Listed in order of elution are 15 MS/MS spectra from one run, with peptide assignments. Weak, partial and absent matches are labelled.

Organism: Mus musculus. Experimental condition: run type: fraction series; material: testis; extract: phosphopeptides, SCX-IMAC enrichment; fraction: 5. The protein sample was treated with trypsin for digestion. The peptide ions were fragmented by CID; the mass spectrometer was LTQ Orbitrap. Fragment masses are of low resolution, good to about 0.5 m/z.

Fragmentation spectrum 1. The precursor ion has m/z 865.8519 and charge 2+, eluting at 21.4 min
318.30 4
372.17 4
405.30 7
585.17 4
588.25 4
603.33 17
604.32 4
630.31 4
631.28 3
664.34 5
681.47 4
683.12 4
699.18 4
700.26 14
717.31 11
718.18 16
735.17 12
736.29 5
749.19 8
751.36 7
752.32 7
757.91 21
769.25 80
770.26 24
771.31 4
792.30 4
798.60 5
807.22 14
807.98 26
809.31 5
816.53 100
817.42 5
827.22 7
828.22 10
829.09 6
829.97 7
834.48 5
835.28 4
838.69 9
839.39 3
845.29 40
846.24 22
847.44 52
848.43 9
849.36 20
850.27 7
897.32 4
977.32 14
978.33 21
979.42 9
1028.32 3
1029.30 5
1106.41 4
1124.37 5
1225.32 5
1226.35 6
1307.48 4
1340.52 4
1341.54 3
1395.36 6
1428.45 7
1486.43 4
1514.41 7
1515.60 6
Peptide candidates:
1. SQSSDTEQPS[+79.9663]PTSGGGK as its M+1 isotope, 0.98
Formula: C64H105N20O34P
Observed mass: 1729.689 Da (M+1 peak)
Order taken from the database: S1-Q2, D5-T6, Q8-S10, P11-T12, G14-K17
Ion assignments: 318.30 = y4 | 372.17 = b4-H2O | 405.30 = y5 | 585.17 = y7-H2O | 588.25 = b6-H2O | 603.33 = y7 | 604.32 = y7 13C | 717.31 = b7-H2O | 718.18 = b7-NH3 | 735.17 = b7 | 736.29 = b7 13C | 752.32 = y8-H2O | 757.91 = y15^2 | 769.25 = y9-H3PO4 | 816.53 = precursor-H3PO4^2 | 845.29 = b8-H2O | 849.36 = y9-H2O | 897.32 = y10-H3PO4 | 977.32 = y10-H2O | 978.33 = y10-NH3 | 979.42 = y10-NH3 13C | 1029.30 = b10-H3PO4 | 1106.41 = y11-H2O | 1124.37 = y11 | 1307.48 = b12-H2O | 1340.52 = y13 | 1341.54 = y13 13C | 1395.36 = b13-NH3 | 1428.45 = b15-H3PO4

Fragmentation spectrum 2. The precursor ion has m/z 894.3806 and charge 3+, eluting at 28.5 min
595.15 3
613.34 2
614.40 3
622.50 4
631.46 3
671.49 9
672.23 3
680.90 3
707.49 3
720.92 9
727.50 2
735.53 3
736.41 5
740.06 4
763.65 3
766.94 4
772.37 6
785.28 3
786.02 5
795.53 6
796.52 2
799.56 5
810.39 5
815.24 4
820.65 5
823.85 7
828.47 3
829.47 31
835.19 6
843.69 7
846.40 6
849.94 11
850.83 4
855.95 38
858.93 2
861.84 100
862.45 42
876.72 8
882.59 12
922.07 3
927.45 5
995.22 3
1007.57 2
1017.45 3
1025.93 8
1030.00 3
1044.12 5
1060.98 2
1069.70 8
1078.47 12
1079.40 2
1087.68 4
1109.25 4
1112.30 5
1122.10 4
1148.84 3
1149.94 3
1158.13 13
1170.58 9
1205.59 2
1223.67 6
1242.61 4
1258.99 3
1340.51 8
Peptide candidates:
1. AQS[+79.9663]PS[+79.9663]PKRETVVESQSSQS[+79.9663]PSPK, 0.45
2. AQS[+79.9663]PS[+79.9663]PKRETVVESQSSQSPS[+79.9663]PK, 0.40
Too few site-determining ions to place the modification firmly.
Observed mass: 2680.120 Da
Ion assignments, assuming the first: 595.15 = y5 | 671.49 = b11^2 or y13-H3PO4^2 | 736.41 = b13-H3PO4^2 | 810.39 = y7 | 861.84 = precursor-H3PO4^3 | 1078.47 = b19-H3PO4^2 | 1158.13 = y20^2 | 1170.58 = b21-H3PO4^2 | 1340.51 = y12

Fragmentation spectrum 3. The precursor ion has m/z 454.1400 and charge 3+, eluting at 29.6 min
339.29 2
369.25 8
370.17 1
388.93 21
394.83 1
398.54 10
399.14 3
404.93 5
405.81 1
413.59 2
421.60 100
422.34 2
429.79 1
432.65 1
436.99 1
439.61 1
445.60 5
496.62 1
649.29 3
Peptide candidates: none found
Observed mass: 1359.398 Da

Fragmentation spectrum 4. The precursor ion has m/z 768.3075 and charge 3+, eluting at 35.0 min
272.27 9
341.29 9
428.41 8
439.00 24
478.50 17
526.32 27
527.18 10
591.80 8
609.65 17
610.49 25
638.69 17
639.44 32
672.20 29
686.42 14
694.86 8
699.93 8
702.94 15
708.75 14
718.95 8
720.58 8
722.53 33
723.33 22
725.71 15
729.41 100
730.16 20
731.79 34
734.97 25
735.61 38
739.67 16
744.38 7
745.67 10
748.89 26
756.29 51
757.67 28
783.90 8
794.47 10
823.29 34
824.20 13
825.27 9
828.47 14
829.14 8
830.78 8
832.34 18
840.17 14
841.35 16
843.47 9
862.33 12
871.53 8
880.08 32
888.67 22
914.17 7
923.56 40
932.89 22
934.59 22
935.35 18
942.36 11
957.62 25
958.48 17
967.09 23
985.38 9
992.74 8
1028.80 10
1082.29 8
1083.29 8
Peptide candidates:
1. ASSPHS[+79.9663]PPGAGSSC[+57.0215]TAMISS[+79.9663]PR as its M+1 isotope, 0.65
2. ASS[+79.9663]PHSPPGAGSSC[+57.0215]TAMISS[+79.9663]PR as its M+1 isotope, 0.15
3. ASSPHS[+79.9663]PPGAGSSC[+57.0215]TAMIS[+79.9663]SPR as its M+1 isotope, 0.05
Too few site-determining ions to place the modification firmly.
Observed mass: 2301.901 Da (M+1 peak)
Ion assignments, assuming the first: 272.27 = y2 | 341.29 = y3-H3PO4 | 428.41 = y4-H3PO4 | 526.32 = y4 | 527.18 = y4 13C | 639.44 = y5 | 702.94 = y13^2 | 722.53 = b15-H2O^2 or y14-H2O^2 | 735.61 = precursor-H3PO4^3 | 744.38 = b7 | 828.47 = y16^2 | 832.34 = b17^2 | 840.17 = b18-H3PO4^2 | 841.35 = b8 or y7 | 871.53 = b10-H3PO4 | 880.08 = b18-H2O^2 | 923.56 = b19-H2O^2 | 942.36 = y8 | 967.09 = b20-H3PO4^2

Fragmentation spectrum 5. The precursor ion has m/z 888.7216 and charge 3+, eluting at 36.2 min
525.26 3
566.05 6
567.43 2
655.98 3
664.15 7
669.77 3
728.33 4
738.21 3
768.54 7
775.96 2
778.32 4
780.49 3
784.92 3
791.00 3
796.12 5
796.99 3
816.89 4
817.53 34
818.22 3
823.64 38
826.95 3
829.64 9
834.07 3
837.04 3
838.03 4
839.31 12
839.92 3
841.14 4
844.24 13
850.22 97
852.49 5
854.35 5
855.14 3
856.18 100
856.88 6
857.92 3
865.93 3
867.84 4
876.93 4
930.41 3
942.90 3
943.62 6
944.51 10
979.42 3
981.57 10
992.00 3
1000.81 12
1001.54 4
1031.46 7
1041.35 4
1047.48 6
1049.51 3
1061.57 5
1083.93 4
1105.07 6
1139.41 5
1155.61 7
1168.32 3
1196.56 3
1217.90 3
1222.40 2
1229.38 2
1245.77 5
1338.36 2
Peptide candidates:
1. AGLLTSC[+57.0215]SS[+79.9663]PRKS[+79.9663]QGPVNPS[+79.9663]PQR, 0.60
2. AGLLTSC[+57.0215]S[+79.9663]SPRKS[+79.9663]QGPVNPS[+79.9663]PQR, 0.25
3. AGLLTSC[+57.0215]S[+79.9663]S[+79.9663]PRKSQGPVNPS[+79.9663]PQR, 0.05
Too few site-determining ions to place the modification firmly.
Observed mass: 2663.143 Da
Ion assignments, assuming the first: 525.26 = b6-H2O | 768.54 = b14-H3PO4^2 | 778.32 = y6 | 817.53 = b14^2 | 854.35 = y14^2 | 856.18 = precursor-H3PO4^3 | 981.57 = y16^2 | 1000.81 = b19-H3PO4^2 or b18^2 | 1031.46 = y9 | 1083.93 = b20-H3PO4^2 | 1105.07 = y18^2 | 1155.61 = y19^2 | 1196.56 = b22-H3PO4^2

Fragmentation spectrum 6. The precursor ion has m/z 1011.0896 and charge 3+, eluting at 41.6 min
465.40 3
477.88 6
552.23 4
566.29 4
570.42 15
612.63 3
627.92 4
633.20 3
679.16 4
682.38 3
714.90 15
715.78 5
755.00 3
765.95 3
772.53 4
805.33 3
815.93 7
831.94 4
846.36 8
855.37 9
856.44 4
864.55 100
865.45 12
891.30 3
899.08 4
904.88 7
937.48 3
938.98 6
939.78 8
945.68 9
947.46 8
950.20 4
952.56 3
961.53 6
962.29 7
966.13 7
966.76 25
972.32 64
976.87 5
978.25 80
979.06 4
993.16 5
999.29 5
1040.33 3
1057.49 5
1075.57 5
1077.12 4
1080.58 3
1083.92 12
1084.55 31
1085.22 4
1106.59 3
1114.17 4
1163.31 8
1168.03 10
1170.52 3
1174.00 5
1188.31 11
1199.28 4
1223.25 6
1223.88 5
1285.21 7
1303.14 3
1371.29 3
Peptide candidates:
1. QS[+79.9663]SGEQS[+79.9663]PDGGLPSDSSDGQGERPLNLR as its M+1 isotope, 0.35
2. QSS[+79.9663]GEQS[+79.9663]PDGGLPSDSSDGQGERPLNLR as its M+1 isotope, 0.35
3. QS[+79.9663]SGEQ[+0.9840]S[+79.9663]PDGGLPSDSSDGQGERPLNLR, 0.10
4. anything else, 0.20
Observed mass: 3030.247 Da (M+1 peak)
Ion assignments, assuming the first: 570.42 = y10^2 | 679.16 = b6-H2O | 714.90 = y13^2 | 772.53 = y14^2 | 855.37 = y16-H2O^2 | 864.55 = y16^2 or y24^3 | 1083.92 = y21^2

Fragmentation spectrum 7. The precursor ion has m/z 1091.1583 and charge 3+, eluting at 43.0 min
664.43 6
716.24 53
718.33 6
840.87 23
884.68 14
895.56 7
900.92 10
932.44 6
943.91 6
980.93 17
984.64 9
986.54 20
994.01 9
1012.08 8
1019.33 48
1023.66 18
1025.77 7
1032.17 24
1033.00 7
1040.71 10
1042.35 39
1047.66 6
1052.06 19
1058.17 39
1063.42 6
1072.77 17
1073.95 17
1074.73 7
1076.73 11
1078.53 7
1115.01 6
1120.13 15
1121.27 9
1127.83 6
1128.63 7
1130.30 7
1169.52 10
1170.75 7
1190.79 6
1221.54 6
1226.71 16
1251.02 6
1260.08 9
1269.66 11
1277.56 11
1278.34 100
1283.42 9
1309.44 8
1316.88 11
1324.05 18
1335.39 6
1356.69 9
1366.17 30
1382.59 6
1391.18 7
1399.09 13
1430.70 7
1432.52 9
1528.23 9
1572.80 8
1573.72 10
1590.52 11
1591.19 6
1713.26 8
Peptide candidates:
1. [+43.0058]-METAKDGEQSPSEASPSAQAGPENIPEPMSR, 0.35
2. anything else, 0.65
Observed mass: 3270.453 Da
Ion assignments: 716.24 = y6 | 840.87 = y16^2 | 884.68 = y17^2 | 984.64 = y19^2 | 1019.33 = y20-H2O^2 or y20-NH3^2 | 1023.66 = b20^2 | 1052.06 = b21^2 | 1076.73 = y21^2 | 1120.13 = y22^2 | 1169.52 = y10 | 1226.71 = y11 | 1269.66 = b25-H2O^2 | 1277.56 = y25^2 | 1278.34 = b25^2 | 1382.59 = b27-H2O^2 | 1399.09 = y27^2 | 1573.72 = b15-H2O

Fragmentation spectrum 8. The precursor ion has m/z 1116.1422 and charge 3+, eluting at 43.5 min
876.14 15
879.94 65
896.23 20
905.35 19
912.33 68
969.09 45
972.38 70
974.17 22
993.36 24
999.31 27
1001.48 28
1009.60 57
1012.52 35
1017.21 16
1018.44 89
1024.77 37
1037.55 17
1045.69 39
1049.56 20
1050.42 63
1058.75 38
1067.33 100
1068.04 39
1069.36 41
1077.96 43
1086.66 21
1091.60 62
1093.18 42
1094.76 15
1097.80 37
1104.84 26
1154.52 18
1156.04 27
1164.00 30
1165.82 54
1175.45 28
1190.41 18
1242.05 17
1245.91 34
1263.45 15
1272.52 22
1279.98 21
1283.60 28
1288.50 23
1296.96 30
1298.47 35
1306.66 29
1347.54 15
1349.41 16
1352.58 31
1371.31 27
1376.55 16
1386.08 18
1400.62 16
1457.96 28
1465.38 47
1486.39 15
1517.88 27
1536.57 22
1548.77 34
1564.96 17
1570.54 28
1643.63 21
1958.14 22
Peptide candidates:
1. TDEAPQGAAASSSVAGAVGMTTSGESESDDSEMGR as its M+1 isotope, 0.90
Formula: C129H209N39O61S2
Observed mass: 3345.405 Da (M+1 peak)
Order taken from the database: T1-A4, P5-Q6, G7-A8, S12-V14, A15-G16, A17-M20, T22-S23, G24-E27, S28-R35
Ion assignments: 879.94 = b20^2 | 896.23 = y8 | 912.33 = b10 | 999.31 = b11 | 1024.77 = b23^2 | 1037.55 = y21^2 | 1086.66 = b12 or y22^2 | 1272.52 = b14 | 1288.50 = y27^2 | 1298.47 = y12 | 1352.58 = y29^2 | 1400.62 = b16 | 1465.38 = y31^2 | 1486.39 = y14 | 1548.77 = b33-H2O^2 | 1570.54 = y15-NH3 or b18

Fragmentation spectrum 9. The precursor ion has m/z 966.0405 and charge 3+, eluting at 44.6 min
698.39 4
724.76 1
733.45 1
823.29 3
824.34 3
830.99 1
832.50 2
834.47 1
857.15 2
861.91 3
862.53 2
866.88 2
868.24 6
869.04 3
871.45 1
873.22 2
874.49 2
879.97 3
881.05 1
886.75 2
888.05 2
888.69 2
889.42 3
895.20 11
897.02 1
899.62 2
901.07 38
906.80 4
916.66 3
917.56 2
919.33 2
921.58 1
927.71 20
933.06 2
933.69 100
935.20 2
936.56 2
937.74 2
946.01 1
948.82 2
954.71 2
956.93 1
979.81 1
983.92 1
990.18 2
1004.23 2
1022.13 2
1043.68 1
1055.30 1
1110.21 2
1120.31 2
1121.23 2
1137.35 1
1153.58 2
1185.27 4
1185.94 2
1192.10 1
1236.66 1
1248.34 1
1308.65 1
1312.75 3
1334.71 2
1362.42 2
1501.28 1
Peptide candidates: unidentified
Observed mass: 2895.100 Da

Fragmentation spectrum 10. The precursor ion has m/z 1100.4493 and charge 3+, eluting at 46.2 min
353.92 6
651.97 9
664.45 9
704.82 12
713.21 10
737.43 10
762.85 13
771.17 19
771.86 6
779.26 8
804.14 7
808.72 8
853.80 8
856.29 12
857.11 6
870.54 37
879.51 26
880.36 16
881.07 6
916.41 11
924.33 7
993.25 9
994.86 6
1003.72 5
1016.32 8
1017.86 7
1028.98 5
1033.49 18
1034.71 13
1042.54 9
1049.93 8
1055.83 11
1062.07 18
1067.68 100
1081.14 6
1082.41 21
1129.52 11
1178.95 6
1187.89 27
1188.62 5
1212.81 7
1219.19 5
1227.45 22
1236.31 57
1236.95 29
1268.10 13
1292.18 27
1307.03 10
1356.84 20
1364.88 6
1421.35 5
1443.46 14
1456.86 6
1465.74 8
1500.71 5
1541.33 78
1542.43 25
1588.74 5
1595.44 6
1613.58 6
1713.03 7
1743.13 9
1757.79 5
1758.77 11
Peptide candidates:
1. LASNALQEPSSFRADGIPNDS[+79.9663]S[+79.9663]DSEMEDR as its M+1 isotope, 0.30
2. LASNALQEPSSFRADGIPNDS[+79.9663]SDS[+79.9663]EMEDR as its M+1 isotope, 0.25
3. LASNALQEPSSFRADGIPNDSS[+79.9663]DS[+79.9663]EMEDR as its M+1 isotope, 0.25
4. anything else, 0.20
Too few site-determining ions to place the modification firmly.
Observed mass: 3298.326 Da (M+1 peak)
Ion assignments, assuming the first: 771.17 = y12^2 | 856.29 = y14^2 | 870.54 = b17-H2O^2 | 879.51 = b17^2 | 924.33 = b9 | 1033.49 = b20-H2O^2 | 1042.54 = b20^2 | 1067.68 = precursor-H3PO4^3 | 1178.95 = y20-H2O^2 | 1187.89 = y20^2 | 1227.45 = y21-H2O^2 or b12-H2O | 1236.31 = y21^2 | 1292.18 = y22-H2O^2 | 1364.88 = y23^2 | 1421.35 = y24^2 | 1443.46 = y12-H3PO4 | 1541.33 = y12 | 1542.43 = y12 13C | 1613.58 = y14-H3PO4 | 1757.79 = b17

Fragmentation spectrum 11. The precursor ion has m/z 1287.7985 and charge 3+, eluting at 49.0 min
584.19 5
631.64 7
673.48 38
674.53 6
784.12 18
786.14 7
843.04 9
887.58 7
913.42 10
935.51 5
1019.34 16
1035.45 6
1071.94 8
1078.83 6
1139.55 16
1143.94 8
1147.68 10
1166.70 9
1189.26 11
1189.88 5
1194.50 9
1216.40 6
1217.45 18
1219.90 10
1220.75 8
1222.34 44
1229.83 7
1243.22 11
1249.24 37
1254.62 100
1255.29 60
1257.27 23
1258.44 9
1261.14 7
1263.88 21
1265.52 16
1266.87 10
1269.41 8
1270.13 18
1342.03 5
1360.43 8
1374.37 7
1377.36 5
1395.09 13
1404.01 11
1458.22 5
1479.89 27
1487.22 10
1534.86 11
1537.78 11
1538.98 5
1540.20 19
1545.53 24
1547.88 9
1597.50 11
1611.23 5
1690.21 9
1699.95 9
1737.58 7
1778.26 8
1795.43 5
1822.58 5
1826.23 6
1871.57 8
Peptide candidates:
1. NSYWQC[+57.0215]SEC[+57.0215]DQAGS[+79.9663]S[+79.9663]DMEAEM[+15.9949]AMETLPDGTKR as its M+1 isotope, 0.15
2. NSYWQC[+57.0215]SEC[+57.0215]DQ[+0.9840]AGS[+79.9663]S[+79.9663]DM[+15.9949]EAEMAMETLPDGTKR, 0.15
3. NSYWQC[+57.0215]SEC[+57.0215]DQAGS[+79.9663]S[+79.9663]DM[+15.9949]EAEMAMETLPDGTKR as its M+1 isotope, 0.10
4. N[+0.9840]SYWQC[+57.0215]SEC[+57.0215]DQAGS[+79.9663]S[+79.9663]DM[+15.9949]EAEMAMETLPDGTKR, 0.10
5. anything else, 0.50
Observed mass: 3860.374 Da (M+1 peak)
Ion assignments, assuming the first: 673.48 = y6 | 674.53 = y6 13C | 887.58 = y8 | 913.42 = y16^2 | 1139.55 = b18-H2O^2 | 1147.68 = y10 | 1166.70 = y20^2 | 1254.62 = precursor-H3PO4^3 | 1545.53 = b26-H3PO4^2 | 1822.58 = b15-H3PO4

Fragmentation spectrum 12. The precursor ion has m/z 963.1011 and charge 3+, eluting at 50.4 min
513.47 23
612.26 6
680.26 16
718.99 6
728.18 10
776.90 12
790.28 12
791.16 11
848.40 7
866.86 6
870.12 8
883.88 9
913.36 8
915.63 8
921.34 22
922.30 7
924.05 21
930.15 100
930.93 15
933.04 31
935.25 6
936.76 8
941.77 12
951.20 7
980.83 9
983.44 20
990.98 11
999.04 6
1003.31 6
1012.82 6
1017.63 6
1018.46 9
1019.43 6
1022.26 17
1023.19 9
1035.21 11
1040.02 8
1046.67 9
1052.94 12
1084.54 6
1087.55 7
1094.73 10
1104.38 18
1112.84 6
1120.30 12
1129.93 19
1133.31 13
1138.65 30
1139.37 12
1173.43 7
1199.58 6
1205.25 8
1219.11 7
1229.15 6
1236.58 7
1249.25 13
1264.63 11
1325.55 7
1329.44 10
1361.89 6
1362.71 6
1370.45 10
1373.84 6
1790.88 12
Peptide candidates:
1. SSSQSSSLSSFRS[+79.9663]LEDVTLQS[+79.9663]PPTAK as its M+1 isotope, 0.20
2. SSSQSSS[+79.9663]LSSFRSLEDVTLQS[+79.9663]PPTAK as its M+1 isotope, 0.20
3. SSSQSSSLS[+79.9663]SFRSLEDVTLQS[+79.9663]PPTAK as its M+1 isotope, 0.20
4. SSSQSSSLSS[+79.9663]FRSLEDVTLQS[+79.9663]PPTAK as its M+1 isotope, 0.10
5. anything else, 0.30
Too few site-determining ions to place the modification firmly.
Observed mass: 2886.281 Da (M+1 peak)
Ion assignments, assuming the first: 513.47 = y5 | 680.26 = y6 | 776.90 = b15-H3PO4^2 | 790.28 = y7-H2O | 921.34 = y8 | 922.30 = y8 13C | 924.05 = b17-H2O^2 | 930.15 = precursor-H3PO4^3 | 933.04 = b17^2 | 983.44 = b18^2 | 990.98 = b19-H3PO4^2 | 1012.82 = y18-H3PO4^2 | 1018.46 = y17^2 | 1022.26 = y9 | 1023.19 = y9 13C | 1040.02 = b19^2 | 1052.94 = y18-H2O^2 | 1104.38 = b20^2 or y10-NH3 | 1112.84 = y20-H3PO4^2 | 1138.65 = y11-H3PO4 or b21-H3PO4^2 | 1236.58 = y11 | 1249.25 = y22^2 | 1370.45 = b25^2

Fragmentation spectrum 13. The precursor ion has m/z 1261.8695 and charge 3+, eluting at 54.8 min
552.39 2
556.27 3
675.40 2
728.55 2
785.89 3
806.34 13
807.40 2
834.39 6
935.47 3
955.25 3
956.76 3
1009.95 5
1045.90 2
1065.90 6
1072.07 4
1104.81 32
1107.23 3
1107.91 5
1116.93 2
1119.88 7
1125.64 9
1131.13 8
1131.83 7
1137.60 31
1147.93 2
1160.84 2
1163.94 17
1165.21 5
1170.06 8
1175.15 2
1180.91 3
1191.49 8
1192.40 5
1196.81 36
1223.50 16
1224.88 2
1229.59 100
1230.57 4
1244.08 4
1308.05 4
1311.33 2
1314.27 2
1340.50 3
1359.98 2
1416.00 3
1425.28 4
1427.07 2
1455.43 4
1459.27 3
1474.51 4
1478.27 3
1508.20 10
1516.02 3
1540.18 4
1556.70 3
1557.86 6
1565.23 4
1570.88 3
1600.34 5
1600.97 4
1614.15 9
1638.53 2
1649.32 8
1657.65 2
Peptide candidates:
1. IYPLALS[+79.9663]PIYEDDSSQEDVLSS[+79.9663]EVS[+79.9663]PGHHGSSK, 0.25
2. IYPLALS[+79.9663]PIYEDDSSQEDVLS[+79.9663]SEVS[+79.9663]PGHHGSSK, 0.25
3. IYPLALS[+79.9663]PIYEDDSSQEDVLSSEVS[+79.9663]PGHHGSS[+79.9663]K, 0.05
4. IYPLALS[+79.9663]PIYEDDSSQEDVLSSEVS[+79.9663]PGHHGS[+79.9663]SK, 0.05
5. anything else, 0.40
Too few site-determining ions to place the modification firmly.
Observed mass: 3782.587 Da
Ion assignments, assuming the first: 552.39 = y11-H3PO4^2 | 806.34 = y8 | 807.40 = y8 13C | 935.47 = b8 | 1009.95 = b18-H3PO4^2 | 1104.81 = y30-H3PO4^3 | 1137.60 = y30^3 | 1163.94 = y31-H2O^3 | 1229.59 = precursor-H3PO4^3 | 1455.43 = y13 | 1508.20 = y27-H3PO4^2 | 1570.88 = b13 | 1600.34 = y29-H3PO4^2 | 1649.32 = y29^2 | 1657.65 = b14

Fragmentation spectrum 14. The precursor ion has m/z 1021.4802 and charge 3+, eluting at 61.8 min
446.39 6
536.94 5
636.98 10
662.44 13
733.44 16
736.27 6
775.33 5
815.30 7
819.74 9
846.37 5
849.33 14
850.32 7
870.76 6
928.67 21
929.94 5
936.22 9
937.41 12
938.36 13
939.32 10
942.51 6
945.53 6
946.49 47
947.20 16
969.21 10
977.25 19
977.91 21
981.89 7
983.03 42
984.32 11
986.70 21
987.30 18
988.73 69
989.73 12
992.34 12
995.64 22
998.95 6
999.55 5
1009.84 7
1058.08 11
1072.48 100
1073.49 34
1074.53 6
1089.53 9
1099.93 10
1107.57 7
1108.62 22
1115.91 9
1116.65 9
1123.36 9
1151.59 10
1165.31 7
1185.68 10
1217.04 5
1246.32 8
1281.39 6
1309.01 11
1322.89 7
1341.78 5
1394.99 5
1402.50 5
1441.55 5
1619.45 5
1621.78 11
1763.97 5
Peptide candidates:
1. TRS[+79.9663]PDVISSASTALS[+79.9663]QDIPEIASEALSR as its M+1 isotope, 0.25
2. TRS[+79.9663]PDVISSAS[+79.9663]TALSQDIPEIASEALSR as its M+1 isotope, 0.20
3. TRS[+79.9663]PDVISS[+79.9663]ASTALSQDIPEIASEALSR as its M+1 isotope, 0.15
4. TRS[+79.9663]PDVISSAST[+79.9663]ALSQDIPEIASEALSR as its M+1 isotope, 0.10
5. anything else, 0.30
Too few site-determining ions to place the modification firmly.
Observed mass: 3061.419 Da (M+1 peak)
Ion assignments, assuming the first: 446.39 = y4 | 536.94 = y10^2 | 662.44 = y6 | 733.44 = y7 | 736.27 = b6 | 849.33 = b7 | 850.32 = b7 13C | 929.94 = b17-H2O^2 | 946.49 = b18-H3PO4^2 | 984.32 = y18^2 | 986.70 = b18-H2O^2 | 988.73 = precursor-H3PO4^3 | 995.64 = b18^2 | 1058.08 = y21-H3PO4^2 | 1072.48 = y10 | 1073.49 = y10 13C | 1099.93 = b20-H2O^2 or b20-NH3^2 | 1108.62 = b20^2 | 1115.91 = b21-H3PO4^2 | 1151.59 = b22-H3PO4^2 | 1165.31 = b21^2 | 1185.68 = y11 | 1309.01 = b24^2 | 1394.99 = b27-H3PO4^2

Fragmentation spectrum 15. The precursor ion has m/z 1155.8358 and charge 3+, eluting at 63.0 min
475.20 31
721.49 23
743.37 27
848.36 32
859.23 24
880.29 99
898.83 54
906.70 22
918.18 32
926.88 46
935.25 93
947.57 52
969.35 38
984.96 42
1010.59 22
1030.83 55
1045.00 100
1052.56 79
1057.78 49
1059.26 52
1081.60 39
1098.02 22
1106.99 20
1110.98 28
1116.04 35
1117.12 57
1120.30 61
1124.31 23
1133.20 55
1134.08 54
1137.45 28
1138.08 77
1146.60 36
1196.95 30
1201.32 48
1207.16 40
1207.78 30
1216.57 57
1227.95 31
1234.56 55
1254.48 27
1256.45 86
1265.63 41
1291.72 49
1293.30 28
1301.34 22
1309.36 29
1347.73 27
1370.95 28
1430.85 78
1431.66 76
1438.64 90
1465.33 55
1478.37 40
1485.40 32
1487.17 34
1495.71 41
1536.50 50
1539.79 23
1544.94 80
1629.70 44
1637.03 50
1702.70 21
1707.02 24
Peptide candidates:
1. KTAFEFDVNSDS[+79.9663]S[+79.9663]ETADLLSLVSEEDVSNR as its M+1 isotope, 0.35
2. KTAFEFDVNSDS[+79.9663]SET[+79.9663]ADLLSLVSEEDVSNR as its M+1 isotope, 0.10
3. KTAFEFDVNSDSS[+79.9663]ET[+79.9663]ADLLSLVSEEDVSNR as its M+1 isotope, 0.10
4. KTAFEFDVNS[+79.9663]DS[+79.9663]SETADLLSLVSEEDVSNR as its M+1 isotope, 0.10
5. anything else, 0.35
Too few site-determining ions to place the modification firmly.
Observed mass: 3464.486 Da (M+1 peak)
Ion assignments, assuming the first: 475.20 = y4 | 848.36 = y7 | 859.23 = b14^2 | 935.25 = y8 | 1010.59 = b18-H3PO4^2 | 1052.56 = b9 | 1059.26 = b18^2 | 1106.99 = b19-H2O^2 | 1116.04 = b19^2 | 1207.16 = y21^2 | 1234.56 = y11 | 1254.48 = b11 | 1265.63 = b22^2 | 1309.36 = b23^2 | 1347.73 = y12 | 1370.95 = y24^2 | 1495.71 = b26^2 | 1539.79 = b28-H3PO4^2 | 1544.94 = b27^2